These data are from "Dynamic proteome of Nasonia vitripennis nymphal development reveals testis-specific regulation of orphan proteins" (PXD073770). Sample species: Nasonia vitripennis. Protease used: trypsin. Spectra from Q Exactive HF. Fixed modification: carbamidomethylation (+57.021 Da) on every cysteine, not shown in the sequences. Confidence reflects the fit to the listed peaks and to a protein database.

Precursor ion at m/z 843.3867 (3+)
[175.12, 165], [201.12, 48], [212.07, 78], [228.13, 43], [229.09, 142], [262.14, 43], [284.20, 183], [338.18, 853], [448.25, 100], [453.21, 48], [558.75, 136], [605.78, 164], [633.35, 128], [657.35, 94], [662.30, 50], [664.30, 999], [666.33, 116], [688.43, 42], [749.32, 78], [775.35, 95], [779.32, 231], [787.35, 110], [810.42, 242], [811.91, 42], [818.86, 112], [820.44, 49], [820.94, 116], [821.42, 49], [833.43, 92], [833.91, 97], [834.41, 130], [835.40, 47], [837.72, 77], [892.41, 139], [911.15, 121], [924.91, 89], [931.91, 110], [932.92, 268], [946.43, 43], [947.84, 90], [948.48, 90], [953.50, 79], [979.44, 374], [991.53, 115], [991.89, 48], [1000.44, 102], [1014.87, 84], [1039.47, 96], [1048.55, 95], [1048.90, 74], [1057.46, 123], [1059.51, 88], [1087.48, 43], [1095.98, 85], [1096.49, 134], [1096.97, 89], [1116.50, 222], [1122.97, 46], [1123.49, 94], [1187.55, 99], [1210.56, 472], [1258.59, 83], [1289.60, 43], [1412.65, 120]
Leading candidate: VAIMNHNCVSNTAHSIDPNDYR (confidence 0.99)
Matched intensity: 57%; Bonds covered: 14 of 21; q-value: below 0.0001
Annotation:
  175.12 y1
  201.12 internal-SI
  284.20 b3
  338.18 y2
  453.21 y3
  558.75 y9 2+
  662.30 b12-H2O 2+
  664.30 y5
  775.35 b14 2+
  779.32 y6
  818.86 b15 2+
  837.72 precursor-NH3 3+
  892.41 y7
  931.91 y16 2+
  932.92 b17 2+
  979.44 y8
  1000.44 y17 2+
  1039.47 b9
  1057.46 y18 2+
  1087.48 b20-NH3 2+
  1095.98 b20 2+
  1096.49 b20 2+ isotope
  1116.50 y9
  1122.97 y19 2+
  1187.55 y10
  1412.65 b13